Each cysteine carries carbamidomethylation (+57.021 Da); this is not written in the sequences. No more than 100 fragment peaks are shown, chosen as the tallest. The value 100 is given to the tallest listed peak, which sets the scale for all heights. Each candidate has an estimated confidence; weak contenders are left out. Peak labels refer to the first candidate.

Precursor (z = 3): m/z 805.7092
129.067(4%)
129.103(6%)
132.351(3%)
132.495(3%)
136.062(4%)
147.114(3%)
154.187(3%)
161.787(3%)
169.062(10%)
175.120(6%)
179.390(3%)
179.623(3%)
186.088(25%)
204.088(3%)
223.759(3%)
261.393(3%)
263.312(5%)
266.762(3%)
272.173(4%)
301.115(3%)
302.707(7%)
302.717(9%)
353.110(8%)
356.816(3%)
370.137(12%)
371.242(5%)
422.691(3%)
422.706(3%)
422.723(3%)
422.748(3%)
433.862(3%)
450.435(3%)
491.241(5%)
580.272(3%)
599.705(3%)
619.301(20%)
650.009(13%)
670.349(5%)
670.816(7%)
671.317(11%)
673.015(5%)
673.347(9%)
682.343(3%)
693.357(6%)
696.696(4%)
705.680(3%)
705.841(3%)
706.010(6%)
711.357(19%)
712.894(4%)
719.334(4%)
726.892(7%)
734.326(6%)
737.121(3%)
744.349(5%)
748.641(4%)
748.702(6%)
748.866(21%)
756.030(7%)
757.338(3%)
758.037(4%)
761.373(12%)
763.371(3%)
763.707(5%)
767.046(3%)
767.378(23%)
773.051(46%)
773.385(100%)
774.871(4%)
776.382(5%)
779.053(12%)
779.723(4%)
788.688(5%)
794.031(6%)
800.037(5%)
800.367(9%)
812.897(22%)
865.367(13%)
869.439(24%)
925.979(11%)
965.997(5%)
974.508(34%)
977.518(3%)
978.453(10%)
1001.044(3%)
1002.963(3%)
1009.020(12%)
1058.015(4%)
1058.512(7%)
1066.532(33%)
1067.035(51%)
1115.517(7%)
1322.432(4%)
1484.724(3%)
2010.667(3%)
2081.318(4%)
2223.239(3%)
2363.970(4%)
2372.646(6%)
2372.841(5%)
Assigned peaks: 175.120 is y1; 491.241 is y4; 619.301 is y5; 734.326 is y6; 865.367 is y7; 978.453 is y8; 1115.517 is y9; 670.816 is y11 2+; 748.866 is y12 2+; 812.897 is y13 2+; 869.439 is y14 2+; 925.979 is y15 2+; 974.508 is y16 2+; 1058.015 is y17 2+; 186.088 is b2; 301.115 is b3; 719.334 is b12 2+; 965.997 is y16-NH3 2+; 1009.020 is y17-H3PO4 2+; 1066.532 is y18-H3PO4 2+; 169.062 is b2-NH3; 370.137 is b4-H3PO4; 580.272 is b6-H3PO4; 693.357 is b7-H3PO4; 977.518 is b9-H3PO4; 670.349 is b12-H3PO4 2+; 726.892 is b13-H3PO4 2+; 773.051 is prec-H3PO4 3+; 800.037 is prec-NH3 3+; 671.317 is y11 2+ M+1; 773.385 is prec-H3PO4 3+ M+1; 800.367 is prec-NH3 3+ M+1; 1058.512 is y17 2+ M+1; 1067.035 is y18-H3PO4 2+ M+1
Putative IDs:
1. GQDS(ph)PLLQRPQHLMDQGQMR (99%)
Mods: phosphorylation on S4
Calculated mass: 2414.0984 Da
Mass error: +3.0 ppm
Share of listed intensity explained: 62%
From protein: Brefeldin A-inhibited guanine nucleotide-exchange protein 3 (ARFGEF3, Q5TH69)
Protein positions: 2058-2077
Protein's organism: Homo sapiens
Precursor neutral mass: 2414.106 Da
Residues the ladder does not order: G1-Q2, P10-Q11, G17-M19

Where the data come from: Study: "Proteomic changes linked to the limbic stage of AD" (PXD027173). The sample was prepared from Homo sapiens. Sample conditions: material: brain tissue, perirhinal cortex; clinical group: Alzheimer's disease (Braak stage III-IV); extract: Fe(III)-IMAC phosphopeptide enrichment. Proteolysis was carried out with trypsin. Which instrument and fragmentation? Q Exactive HF and HCD.